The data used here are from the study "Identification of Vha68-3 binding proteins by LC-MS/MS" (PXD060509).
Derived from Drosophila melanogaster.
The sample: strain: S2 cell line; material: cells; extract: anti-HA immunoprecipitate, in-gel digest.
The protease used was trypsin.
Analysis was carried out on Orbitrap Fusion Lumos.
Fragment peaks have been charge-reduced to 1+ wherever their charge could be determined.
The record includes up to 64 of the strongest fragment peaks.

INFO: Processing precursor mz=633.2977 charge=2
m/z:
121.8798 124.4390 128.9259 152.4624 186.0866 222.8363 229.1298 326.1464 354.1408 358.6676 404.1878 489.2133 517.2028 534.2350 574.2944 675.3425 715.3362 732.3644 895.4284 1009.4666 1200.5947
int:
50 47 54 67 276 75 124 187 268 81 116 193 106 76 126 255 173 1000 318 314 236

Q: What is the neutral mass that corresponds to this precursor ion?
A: Evaluating 2 × (m/z − 1.00728) gives 1264.581 Da.

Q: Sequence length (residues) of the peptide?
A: Residue count: 13.

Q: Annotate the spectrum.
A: {"404.1878": "y3", "574.2944": "y5", "675.3425": "y6", "732.3644": "y7", "895.4284": "y8", "1009.4666": "y9", "186.0866": "b3", "534.2350": "b6", "715.3362": "y7-NH3", "354.1408": "b5-NH3", "517.2028": "b6-NH3"}

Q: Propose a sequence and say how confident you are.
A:
* AGGANYGTGIRDN | 99%